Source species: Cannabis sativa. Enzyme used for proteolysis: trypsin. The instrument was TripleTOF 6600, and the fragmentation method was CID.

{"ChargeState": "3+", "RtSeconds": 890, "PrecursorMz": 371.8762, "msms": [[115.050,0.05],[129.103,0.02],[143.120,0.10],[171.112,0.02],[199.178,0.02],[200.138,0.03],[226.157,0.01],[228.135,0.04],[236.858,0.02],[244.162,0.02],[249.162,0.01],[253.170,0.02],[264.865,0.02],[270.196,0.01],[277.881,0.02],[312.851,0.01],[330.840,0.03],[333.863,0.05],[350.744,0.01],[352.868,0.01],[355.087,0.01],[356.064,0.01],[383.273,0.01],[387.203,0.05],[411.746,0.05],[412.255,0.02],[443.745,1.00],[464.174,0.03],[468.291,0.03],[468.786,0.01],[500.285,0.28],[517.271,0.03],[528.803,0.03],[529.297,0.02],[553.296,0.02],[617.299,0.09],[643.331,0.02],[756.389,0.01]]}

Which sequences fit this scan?
GGILRPEM[Oxidation]PK
Certainty: 99%
Other candidates: n/a

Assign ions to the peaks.
443.745 is y7++; 500.285 is y8++; 143.120 is int(GI-CO); 617.299 is y5; 387.203 is y6++; 333.863 is y8+++; 411.746 is y7-CH4SO++; 115.050 is b2; 228.135 is b3; 528.803 is y9++; 200.138 is a3; 468.291 is y8-CH4SO++; 244.162 is y2; 553.296 is y5-CH4SO; 129.103 is y1-H2O; 171.112 is int(GI); 249.162 is b5++; 352.868 is y9+++; 226.157 is y2-H2O